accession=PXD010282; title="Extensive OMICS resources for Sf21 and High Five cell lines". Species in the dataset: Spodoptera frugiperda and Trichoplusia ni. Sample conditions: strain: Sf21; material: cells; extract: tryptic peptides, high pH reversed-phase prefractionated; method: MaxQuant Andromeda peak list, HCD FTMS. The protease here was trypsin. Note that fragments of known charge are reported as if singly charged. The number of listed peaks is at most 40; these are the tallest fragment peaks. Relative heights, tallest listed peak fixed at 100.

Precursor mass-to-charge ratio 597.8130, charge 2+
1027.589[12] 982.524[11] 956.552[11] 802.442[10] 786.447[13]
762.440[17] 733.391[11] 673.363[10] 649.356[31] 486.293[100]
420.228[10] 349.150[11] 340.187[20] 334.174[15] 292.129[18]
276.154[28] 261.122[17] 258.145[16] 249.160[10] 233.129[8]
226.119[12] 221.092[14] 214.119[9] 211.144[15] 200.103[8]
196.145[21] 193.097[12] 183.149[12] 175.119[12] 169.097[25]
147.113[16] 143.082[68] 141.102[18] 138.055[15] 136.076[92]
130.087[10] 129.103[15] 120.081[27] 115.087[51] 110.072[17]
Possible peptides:
- YGQIEALC[+57.0215]LK 99%
PTMs: carbamidomethylation on C8
Theoretical neutral mass: 1193.6114 Da
Precursor mass error: +0.0 ppm
Matched intensity: 22%
Cleavages seen: 5 of 9
From protein: Importin subunit alpha (LOC118280503, A0A2H1VR97)
Position in protein: 438-447
Precursor neutral mass: 1193.611 Da
Identified fragments: 147.11 [y1 +K] | 420.23 [y3 +C[+57.0215]L] | 733.39 [y6 +EAL] | 221.09 [b2 +YG] | 349.15 [b3 +Q] | 129.10 [y1-H2O] | 130.09 [y1-NH3] | 193.10 [a2] | 136.08 [immonium Y]